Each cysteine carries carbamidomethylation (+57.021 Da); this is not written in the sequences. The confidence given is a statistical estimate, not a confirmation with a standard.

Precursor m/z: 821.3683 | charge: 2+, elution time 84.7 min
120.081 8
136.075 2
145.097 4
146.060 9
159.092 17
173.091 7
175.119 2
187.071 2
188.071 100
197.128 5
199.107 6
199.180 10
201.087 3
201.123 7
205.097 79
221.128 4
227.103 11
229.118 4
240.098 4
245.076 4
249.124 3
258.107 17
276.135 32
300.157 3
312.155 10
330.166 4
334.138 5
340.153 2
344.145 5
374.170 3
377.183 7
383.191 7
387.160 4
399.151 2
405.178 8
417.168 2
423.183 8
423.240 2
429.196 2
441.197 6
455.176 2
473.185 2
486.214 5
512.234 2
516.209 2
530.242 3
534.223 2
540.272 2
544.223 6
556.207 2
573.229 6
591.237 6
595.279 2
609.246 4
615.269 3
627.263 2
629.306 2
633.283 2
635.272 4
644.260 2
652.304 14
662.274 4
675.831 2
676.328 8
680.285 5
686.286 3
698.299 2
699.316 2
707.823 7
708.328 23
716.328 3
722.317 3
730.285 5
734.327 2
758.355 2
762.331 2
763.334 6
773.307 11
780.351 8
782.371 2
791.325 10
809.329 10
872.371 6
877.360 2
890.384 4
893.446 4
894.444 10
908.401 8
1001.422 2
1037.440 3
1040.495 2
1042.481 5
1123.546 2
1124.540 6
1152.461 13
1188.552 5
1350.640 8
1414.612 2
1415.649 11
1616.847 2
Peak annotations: y1 +W at 205.097, y2 +A at 276.135, y3 +T at 377.183, y6 +EDI at 734.327, b4 at 423.183, b6 +GE at 609.246, b7 +A at 680.285, b8 +E at 809.329, b9 +V at 908.401, b10 +E at 1037.440, b11 +D at 1152.461, y6-H2O at 716.328, b3-H2O at 258.107, b4-H2O at 405.178, b6-H2O at 591.237, b7-H2O at 662.274, b8-H2O at 791.325, b9-H2O at 890.384, int. AEV at 300.157, int. DIT-H2O at 312.155, int. DIT at 330.166, int. FGE at 334.138, int. VED at 344.145, int. EAEV at 429.196, int. EVED at 473.185, immonium F at 120.081, immonium W at 159.092
Peptide: SSTFGEAEVEDITAW, secure, 99%
Formula: C72H104N16O28 | Monoisotopic mass: 1640.7206 Da | Precursor error: +0.9 ppm | Cleavages seen: 10 of 14 | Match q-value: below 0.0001 | Species: Sordaria macrospora | Residues whose order the peaks leave open: S1-F4, G5-E6

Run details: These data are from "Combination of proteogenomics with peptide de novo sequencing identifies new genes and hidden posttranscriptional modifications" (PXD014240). Source species: Sordaria macrospora. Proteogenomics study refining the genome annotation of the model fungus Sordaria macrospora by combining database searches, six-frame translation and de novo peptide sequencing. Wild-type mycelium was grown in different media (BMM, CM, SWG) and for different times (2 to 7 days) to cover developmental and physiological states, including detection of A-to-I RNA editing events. Recorded for this sample: strain: R19027 (wild type); genotype: wild type; genome: PRJNA391581; material: mycelium; time: 7 days; medium: BMM liquid medium; method: trypsin digestion, pH 8. Cleavage enzyme: trypsin.